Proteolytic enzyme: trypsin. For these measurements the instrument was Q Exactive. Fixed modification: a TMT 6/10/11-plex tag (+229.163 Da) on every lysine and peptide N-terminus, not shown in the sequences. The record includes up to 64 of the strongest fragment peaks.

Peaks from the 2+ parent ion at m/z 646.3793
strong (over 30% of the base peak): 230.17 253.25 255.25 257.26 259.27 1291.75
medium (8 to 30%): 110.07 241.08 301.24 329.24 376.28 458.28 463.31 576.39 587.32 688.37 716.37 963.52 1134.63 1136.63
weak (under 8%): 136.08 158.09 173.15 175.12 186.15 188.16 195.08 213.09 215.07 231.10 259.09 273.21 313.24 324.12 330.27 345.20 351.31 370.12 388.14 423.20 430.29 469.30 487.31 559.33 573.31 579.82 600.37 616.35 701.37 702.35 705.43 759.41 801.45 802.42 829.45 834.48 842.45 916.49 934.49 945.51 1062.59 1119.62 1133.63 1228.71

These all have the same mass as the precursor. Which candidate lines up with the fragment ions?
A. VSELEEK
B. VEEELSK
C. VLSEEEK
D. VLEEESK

B, VEEELSK.

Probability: 99%
Fragment annotation: 376.28 [y1] | 463.31 [y2] | 576.39 [y3] | 705.43 [y4] | 834.48 [y5] | 963.52 [y6] | 329.24 [b1] | 458.28 [b2] | 587.32 [b3] | 716.37 [b4] | 829.45 [b5] | 916.49 [b6] | 945.51 [y6-18] | 301.24 [a1] | 430.29 [a2] | 559.33 [a3] | 688.37 [a4] | 801.45 [a5] | 1291.75 [precursor] | 370.12 [internal EEE-18] | 388.14 [internal EEE] | 230.17 [cleaved tag]